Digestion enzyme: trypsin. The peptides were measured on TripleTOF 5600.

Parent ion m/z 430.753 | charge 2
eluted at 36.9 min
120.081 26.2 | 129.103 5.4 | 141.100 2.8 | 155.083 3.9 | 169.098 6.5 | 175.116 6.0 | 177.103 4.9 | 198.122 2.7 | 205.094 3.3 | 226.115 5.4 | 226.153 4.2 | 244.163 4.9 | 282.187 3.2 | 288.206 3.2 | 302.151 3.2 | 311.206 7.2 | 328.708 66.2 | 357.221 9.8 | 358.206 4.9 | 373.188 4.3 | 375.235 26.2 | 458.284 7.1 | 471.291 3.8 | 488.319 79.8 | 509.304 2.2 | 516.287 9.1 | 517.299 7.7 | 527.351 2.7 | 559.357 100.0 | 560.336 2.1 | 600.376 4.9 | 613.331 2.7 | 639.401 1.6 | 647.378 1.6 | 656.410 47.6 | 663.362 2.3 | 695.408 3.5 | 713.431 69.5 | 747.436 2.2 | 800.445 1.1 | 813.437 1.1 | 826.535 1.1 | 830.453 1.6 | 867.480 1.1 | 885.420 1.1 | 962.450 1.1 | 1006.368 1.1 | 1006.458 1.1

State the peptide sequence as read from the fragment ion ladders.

The precursor at m/z 430.753 with charge 2+ has a neutral mass of 859.491 Da.

Start at 19.018 (water plus a proton) and follow the y series from the C-terminus:
y1 175.116: +156.098 = R
y2 288.206: +113.090 = L/I
y3 375.235: +87.029 = S
y4 488.319: +113.084 = L/I
y5 559.357: +71.038 = A
y6 656.410: +97.053 = P
y7 713.431: +57.021 = G
From the last y ion to the whole peptide (MH+): 147.07 = F

b ladder as read from the N-terminus, with a proton (1.007) as the base:
b2 205.094: +204.087 = a gap that may be F + G (this step gives no order)
b3 302.151: +97.057 = P
b4 373.188: +71.037 = A

The peptide in the match is FGPALSIR, at 859.492 Da by calculation. Caveat: nothing in these steps tells L from I.

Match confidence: 99%
Assignments:
m/z 120.08: Imm-F
m/z 155.08: internal GP
m/z 169.10: internal PA
m/z 175.12: y1
m/z 177.10: a2
m/z 205.09: b2
m/z 288.21: y2
m/z 302.15: b3
m/z 328.71: y6^2+
m/z 357.22: y7^2+
m/z 358.21: y3-NH3
m/z 373.19: b4
m/z 375.24: y3
m/z 471.29: y4-NH3
m/z 488.32: y4
m/z 559.36: y5
m/z 656.41: y6
m/z 713.43: y7